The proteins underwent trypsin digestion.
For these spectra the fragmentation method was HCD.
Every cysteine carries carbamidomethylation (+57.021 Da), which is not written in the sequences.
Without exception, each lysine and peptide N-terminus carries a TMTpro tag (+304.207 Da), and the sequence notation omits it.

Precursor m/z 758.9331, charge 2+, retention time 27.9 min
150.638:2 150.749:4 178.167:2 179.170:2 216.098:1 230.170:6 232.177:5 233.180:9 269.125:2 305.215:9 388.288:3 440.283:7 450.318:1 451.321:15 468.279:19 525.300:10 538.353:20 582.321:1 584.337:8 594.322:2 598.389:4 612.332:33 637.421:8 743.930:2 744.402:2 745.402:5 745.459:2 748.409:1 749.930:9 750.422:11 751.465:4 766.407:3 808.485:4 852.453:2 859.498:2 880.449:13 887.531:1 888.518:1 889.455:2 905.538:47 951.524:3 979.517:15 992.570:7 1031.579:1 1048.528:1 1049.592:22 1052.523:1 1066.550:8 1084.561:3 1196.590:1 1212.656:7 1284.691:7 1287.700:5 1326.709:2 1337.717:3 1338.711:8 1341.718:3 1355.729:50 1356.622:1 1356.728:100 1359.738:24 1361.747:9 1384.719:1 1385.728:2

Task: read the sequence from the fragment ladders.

The precursor at m/z 758.9331 with charge 2+ has a neutral mass of 1515.852 Da.

y series, C-terminal end first, starting from the mass of water plus a proton (19.018):
y1 451.321: +432.303 = K(+304.21)
y2 538.353: +87.032 = S
y3 637.421: +99.068 = V
y4 751.465: +114.044 = N
y5 808.485: +57.020 = G
y6 905.538: +97.053 = P
y7 992.570: +87.032 = S
y8 1049.592: +57.022 = G
Between the last y ion and the whole peptide (MH+): 467.27 = Y with the terminal +304.21

From the N-terminus, the b series, with one proton (1.007) as its origin:
b1 468.279: +467.272 = Y with the terminal +304.21
b2 525.300: +57.021 = G
b3 612.332: +87.032 = S
b5 766.407: +154.075 = a gap, perhaps G + P
b6 880.449: +114.042 = N
b7 979.517: +99.068 = V
b8 1066.550: +87.033 = S
MH+ less water exceeds the last b ion by 432.30, corresponding to K(+304.21)

So the match is YGSPGNVSK, and its mass works out to 1515.854 Da.

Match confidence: 99%
Fragment matches: y6 at 905.538 | b3 at 612.332 | y8 at 1049.592 | y2 at 538.353 | b1 at 468.279 | b7 at 979.517 | y1 at 451.321 | b6 at 880.449 | precursor-NH3++ at 750.422 | b2 at 525.300 | intact tag at 305.215 | precursor-H2O++ at 749.930 | b8 at 1066.550 | a3 at 584.337 | y3 at 637.421 | y7 at 992.570 | a1 at 440.283 | y5 at 808.485 | y4 at 751.465 | a7 at 951.524 | b5 at 766.407 | b3-H2O at 594.322 | PGN internal at 269.125 | a6 at 852.453 | y6-H2O at 887.531 | y8-H2O at 1031.579 | y6-NH3 at 888.518